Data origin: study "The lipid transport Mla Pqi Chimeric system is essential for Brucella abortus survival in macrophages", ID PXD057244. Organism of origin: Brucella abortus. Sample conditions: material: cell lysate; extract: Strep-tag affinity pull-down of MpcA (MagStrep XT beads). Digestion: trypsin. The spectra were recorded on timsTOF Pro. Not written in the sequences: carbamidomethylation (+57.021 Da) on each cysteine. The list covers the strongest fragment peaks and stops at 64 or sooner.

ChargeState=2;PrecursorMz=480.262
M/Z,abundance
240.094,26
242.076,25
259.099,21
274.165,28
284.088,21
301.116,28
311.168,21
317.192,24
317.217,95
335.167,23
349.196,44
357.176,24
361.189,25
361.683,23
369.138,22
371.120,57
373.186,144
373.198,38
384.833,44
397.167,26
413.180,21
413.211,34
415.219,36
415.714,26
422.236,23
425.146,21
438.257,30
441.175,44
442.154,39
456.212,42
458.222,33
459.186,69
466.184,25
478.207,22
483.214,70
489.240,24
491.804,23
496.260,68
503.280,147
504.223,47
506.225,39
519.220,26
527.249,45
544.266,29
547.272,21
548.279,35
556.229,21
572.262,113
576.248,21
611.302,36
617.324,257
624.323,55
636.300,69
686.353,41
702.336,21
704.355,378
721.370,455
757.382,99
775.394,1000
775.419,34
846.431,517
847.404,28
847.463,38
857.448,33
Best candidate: LAASNGELGK
Confidence in the match: very high
Runners-up: nothing close
Matched intensity: 52%
Bonds covered: 6 of 9
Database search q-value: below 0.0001
Source protein: Kinesin (BruAb1_1029, Q57DA5)
Precursor neutral mass: 958.509 Da
Order not shown by the fragments: G6-E7, L8-K10
Identified fragments:
| m/z | ion |
|---|---|
| 775.394 | y8 |
| 846.431 | y9 |
| 704.355 | y7 |
| 617.324 | y6 |
| 503.280 | y5 |
| 757.382 | y8-H2O |
| 317.217 | y3 |
| 686.353 | y7-H2O |
| 301.116 | internal NGE |
| 357.176 | internal GELG |